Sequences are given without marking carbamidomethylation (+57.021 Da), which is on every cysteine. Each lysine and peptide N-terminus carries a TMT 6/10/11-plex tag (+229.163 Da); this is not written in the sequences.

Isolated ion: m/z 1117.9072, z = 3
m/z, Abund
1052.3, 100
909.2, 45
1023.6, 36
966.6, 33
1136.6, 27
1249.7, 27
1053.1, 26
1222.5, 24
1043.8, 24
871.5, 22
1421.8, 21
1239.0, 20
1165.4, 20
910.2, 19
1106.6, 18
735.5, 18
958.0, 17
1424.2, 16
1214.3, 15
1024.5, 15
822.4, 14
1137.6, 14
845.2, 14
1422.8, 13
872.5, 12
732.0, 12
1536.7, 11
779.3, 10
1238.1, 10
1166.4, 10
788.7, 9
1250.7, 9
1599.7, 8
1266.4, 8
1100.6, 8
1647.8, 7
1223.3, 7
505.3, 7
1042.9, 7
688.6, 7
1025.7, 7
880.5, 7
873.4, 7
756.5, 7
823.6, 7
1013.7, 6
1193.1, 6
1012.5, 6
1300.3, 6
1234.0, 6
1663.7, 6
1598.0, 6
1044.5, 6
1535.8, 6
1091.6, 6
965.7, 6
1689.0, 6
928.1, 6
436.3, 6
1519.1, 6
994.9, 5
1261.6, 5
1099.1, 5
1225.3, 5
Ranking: {"IRQEDENFNSLLQNGDILNSSTEEK": "confident"}
PTMs: only the fixed ones
Bond coverage: 15 of 24
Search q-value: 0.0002
Organism: Homo sapiens
Peak labels: {"b5²⁺": 436.3, "y2": 505.3, "b10²⁺": 732.0, "y4": 735.5, "b4": 756.5, "b11²⁺": 788.7, "y5": 822.4, "b12²⁺": 845.2, "b5": 871.5, "b5+i": 872.5, "b13²⁺": 909.2, "y7": 1023.6, "y7+i": 1024.5, "b16²⁺": 1052.3, "y8": 1136.6, "y8+i": 1137.6, "b18²⁺": 1165.4, "b19²⁺": 1222.5, "y9": 1249.7, "y9+i": 1250.7, "b8": 1261.6, "b21-H2O²⁺": 1300.3, "y11": 1421.8, "y11+i": 1422.8, "b23²⁺": 1424.2, "y12": 1535.8, "y13": 1663.7, "b12": 1689.0}

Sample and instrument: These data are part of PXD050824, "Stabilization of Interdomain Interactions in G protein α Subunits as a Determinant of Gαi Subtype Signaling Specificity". The sample under study is from Homo sapiens. Proteins were digested with trypsin. The measurements used Orbitrap Fusion as the mass spectrometer and CID for fragmentation. Fragments were measured at unit resolution, so match them within 0.5 m/z.